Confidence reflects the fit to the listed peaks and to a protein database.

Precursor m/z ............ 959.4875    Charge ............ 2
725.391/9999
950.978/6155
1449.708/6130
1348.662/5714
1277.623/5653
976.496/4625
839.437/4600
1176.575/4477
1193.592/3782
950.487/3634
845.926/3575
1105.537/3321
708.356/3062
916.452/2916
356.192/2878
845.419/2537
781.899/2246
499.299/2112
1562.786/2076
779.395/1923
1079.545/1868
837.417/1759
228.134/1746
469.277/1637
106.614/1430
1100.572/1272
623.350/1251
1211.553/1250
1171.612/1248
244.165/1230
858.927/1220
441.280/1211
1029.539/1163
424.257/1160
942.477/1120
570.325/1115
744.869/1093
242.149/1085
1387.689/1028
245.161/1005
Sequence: GGIQLTATAEHNPENRPL - probable
Modifications: none | Molecular formula: C81H132N26O28 | Calculated monoisotopic mass: 1916.9704 Da | Bonds covered: 12 of 17 | From protein: NADPH-dependent 7-cyano-7-deazaguanine reductase (queF, B2UN89) | Taxon: Akkermansia muciniphila | Precursor neutral mass: 1916.960 Da | Residues the ladder does not order: G1-I3, P13-E14, N15-R16, P17-L18
Matched peaks:
725.391/9999 [y6]
950.978/6155 [parent-NH3 2+]
1449.708/6130 [y13]
1348.662/5714 [y12]
1277.623/5653 [y11]
976.496/4625 [y8]
839.437/4600 [y7]
1176.575/4477 [y10]
1193.592/3782 [b12]
950.487/3634 [parent-H2O 2+]
845.926/3575 [y15 2+]
1105.537/3321 [y9]
708.356/3062 [?]
916.452/2916 [?]
356.192/2878 [b4]
845.419/2537 [b16 2+]
781.899/2246 [y14 2+]
499.299/2112 [y4]
1562.786/2076 [y14]
779.395/1923 [?]
1079.545/1868 [b11]
837.417/1759 [y15-NH3 2+]
228.134/1746 [b3]
469.277/1637 [b5]
106.614/1430 [?]
1100.572/1272 [?]
623.350/1251 [b7-H2O]
1211.553/1250 [?]
1171.612/1248 [?]
244.165/1230 [?]
858.927/1220 [?]
441.280/1211 [a5]
1029.539/1163 [?]
424.257/1160 [?]
942.477/1120 [?]
570.325/1115 [b6]
744.869/1093 [?]
242.149/1085 [IQ internal]
1387.689/1028 [?]
245.161/1005 [?]
Likely interfering peptide: SDIDTSEAAIHAPETYAK/2 at m/z 959.96, with 708.356 y6, 779.395 y7, 916.452 y8, 1029.539 y9, 1100.572 y10, 1171.612 y11, 1211.553 b12, 1387.689 y13

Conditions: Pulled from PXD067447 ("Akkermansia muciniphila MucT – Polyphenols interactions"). Species of origin: Akkermansia muciniphila ATCC BAA-835. Conditions of this sample: strain: MucT (ATCC BAA-835); material: cells; medium: basal medium; treatment: vehicle control; time: 21 h. Enzymatic digestion was performed using trypsin. Note that the data were acquired on Orbitrap Exploris 480 with HCD fragmentation.